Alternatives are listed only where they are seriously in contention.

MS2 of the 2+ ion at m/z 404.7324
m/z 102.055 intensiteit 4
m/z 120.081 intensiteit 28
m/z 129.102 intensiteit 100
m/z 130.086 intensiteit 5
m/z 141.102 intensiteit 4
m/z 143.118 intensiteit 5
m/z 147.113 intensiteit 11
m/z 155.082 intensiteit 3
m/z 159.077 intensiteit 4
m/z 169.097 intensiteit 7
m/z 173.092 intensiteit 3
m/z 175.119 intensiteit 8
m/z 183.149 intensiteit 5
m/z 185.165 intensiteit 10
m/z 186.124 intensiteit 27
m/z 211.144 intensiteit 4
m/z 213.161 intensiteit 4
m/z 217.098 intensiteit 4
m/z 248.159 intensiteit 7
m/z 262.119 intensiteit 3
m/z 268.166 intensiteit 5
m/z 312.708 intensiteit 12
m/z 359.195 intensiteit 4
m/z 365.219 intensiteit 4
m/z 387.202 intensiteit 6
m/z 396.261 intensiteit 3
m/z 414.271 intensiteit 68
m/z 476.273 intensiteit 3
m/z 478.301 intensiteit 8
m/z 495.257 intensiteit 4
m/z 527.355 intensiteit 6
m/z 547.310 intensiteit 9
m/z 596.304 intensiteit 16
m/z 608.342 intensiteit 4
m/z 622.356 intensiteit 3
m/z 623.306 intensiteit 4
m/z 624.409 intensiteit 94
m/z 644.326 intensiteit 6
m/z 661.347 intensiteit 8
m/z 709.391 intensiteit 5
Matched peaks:
147.113 → y1
596.304 → y5
709.391 → y6
213.161 → b2
129.102 → y1-H2O
130.086 → y1-NH3
185.165 → a2
Ranking:
#1 VLSAQYK (0.90)
Modified residues: none
Elemental formula: C37H61N9O11
Theoretical neutral mass: 807.4491 Da
Precursor mass error: +1.5 ppm
Organism: Cellulophaga lytica
Likely interfering peptide: GKPLPGIK/2 at m/z 405.27, with b2 186.124, b4 396.261, y4 414.271, y5 527.355, y6 624.409

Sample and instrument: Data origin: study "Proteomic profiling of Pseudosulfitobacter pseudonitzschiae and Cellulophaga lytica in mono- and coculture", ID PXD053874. Organisms in this study: Cellulophaga lytica and Pseudosulfitobacter pseudonitzschiae. The study examines how coculture on agar affects the proteomes of the marine bacteria Pseudosulfitobacter pseudonitzschiae SW and Cellulophaga lytica PlyA2, which interact through microbial hitchhiking. Monocultures of each strain and cocultures were grown on rich marine agar, with four biological replicate plates per condition, and analysed by label-free shotgun proteomics. Experimental condition: material: cells from agar colonies; medium: RMAR agar (1.2% agar). The peptides come from proteins digested with trypsin. The mass spectrometer used was Orbitrap Exploris 480, with HCD as the fragmentation method.